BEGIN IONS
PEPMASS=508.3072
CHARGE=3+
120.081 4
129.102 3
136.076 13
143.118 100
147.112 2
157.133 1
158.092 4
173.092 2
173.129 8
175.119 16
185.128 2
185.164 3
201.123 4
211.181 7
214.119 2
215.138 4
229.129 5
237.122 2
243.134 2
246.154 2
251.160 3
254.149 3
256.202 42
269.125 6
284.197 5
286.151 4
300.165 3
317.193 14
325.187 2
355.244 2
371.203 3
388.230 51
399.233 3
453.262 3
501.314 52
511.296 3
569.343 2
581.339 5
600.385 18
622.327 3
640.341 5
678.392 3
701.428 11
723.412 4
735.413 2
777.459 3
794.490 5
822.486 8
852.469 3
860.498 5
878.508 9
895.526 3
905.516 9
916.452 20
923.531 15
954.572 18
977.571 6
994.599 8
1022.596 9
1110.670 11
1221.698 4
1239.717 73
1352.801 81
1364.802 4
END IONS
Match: [Carbamidomethyl]-LLERPGVTVIAAAR - likely
Fragment ions: a1 = 143.12; IA-CO internal = 157.13; y1-NH3 = 158.09; VT-CO internal = 173.13; y1 = 175.12; IA internal = 185.13; VT internal = 201.12; AAA internal = 214.12; LE-CO internal = 215.14; y2-NH3 = 229.13; LE internal = 243.13; y2 = 246.15; y5²⁺ = 251.16; PGV internal = 254.15; a2 = 256.20; b2 = 284.20; ER internal = 286.15; y3-NH3 = 300.17; y3 = 317.19; b5-NH3²⁺ = 325.19; y4-NH3 = 371.20; y4 = 388.23; LER internal = 399.23; b8-H2O²⁺ = 453.26; y5 = 501.31; b4 = 569.34; y6 = 600.39; y7 = 701.43; b6 = 723.41; a7 = 794.49; b7 = 822.49; b8-H2O = 905.52; b8 = 923.53; y10 = 954.57; a9 = 994.60; b9 = 1022.60; y11 = 1110.67; y12-H2O = 1221.70; y12 = 1239.72; y13 = 1352.80

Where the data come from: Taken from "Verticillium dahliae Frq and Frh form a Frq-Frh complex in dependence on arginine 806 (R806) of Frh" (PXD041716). Species of origin: Verticillium dahliae JR2. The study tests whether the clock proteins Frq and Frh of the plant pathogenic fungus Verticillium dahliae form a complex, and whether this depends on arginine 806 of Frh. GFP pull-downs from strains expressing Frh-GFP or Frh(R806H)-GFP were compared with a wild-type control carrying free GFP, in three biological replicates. The sample: strain: JR2; material: mycelium; medium: simulated xylem medium; time: 2 days; extract: GFP pull-down eluate. The digestion used trypsin. Measurements were performed with Q Exactive HF as the instrument. Where isotope peaks gave a fragment's charge, it was converted to its singly charged m/z.